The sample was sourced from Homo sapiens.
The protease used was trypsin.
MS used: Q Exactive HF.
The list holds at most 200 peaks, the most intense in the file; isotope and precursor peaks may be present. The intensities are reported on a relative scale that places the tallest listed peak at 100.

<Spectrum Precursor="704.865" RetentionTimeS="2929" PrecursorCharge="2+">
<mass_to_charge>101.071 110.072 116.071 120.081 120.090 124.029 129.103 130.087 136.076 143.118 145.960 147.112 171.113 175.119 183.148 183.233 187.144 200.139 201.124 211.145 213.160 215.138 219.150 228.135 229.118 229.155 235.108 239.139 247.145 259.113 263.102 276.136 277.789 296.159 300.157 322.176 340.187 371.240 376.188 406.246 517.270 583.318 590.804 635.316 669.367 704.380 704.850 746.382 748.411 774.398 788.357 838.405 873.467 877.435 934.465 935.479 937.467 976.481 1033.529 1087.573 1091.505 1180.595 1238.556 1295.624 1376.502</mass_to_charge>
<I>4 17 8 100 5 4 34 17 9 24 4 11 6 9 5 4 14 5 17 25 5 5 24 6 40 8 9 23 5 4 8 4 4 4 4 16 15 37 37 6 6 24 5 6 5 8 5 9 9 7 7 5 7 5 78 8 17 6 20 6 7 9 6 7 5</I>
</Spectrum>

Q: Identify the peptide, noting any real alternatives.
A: IDFVGELNDKMK
Probability: 90%
Not ruled out: none in contention

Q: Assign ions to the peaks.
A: 120.08 immonium F, 129.10 y(1)-H2O, 130.09 y(1)-NH3, 147.11 y(1), 200.14 internal LN-CO, 201.12 a(2), 219.15 internal FV-CO, 228.14 internal LN, 229.12 b(2), 235.11 internal DF-CO, 247.15 internal FV, 263.10 internal DF, 376.19 b(3), 406.25 y(3), 517.27 y(9)++, 590.80 y(10)++, 635.32 y(5), 774.40 b(7), 877.44 y(7), 934.47 y(8), 1033.53 y(9), 1180.60 y(10), 1295.62 y(11)
Probably co-isolated: AVFDETYPDPVR, charge 2, m/z 704.84; its peaks: 171.11 b(2), 175.12 y(1), 371.24 y(3), 583.32 y(5), 746.38 y(6), 1238.56 y(10)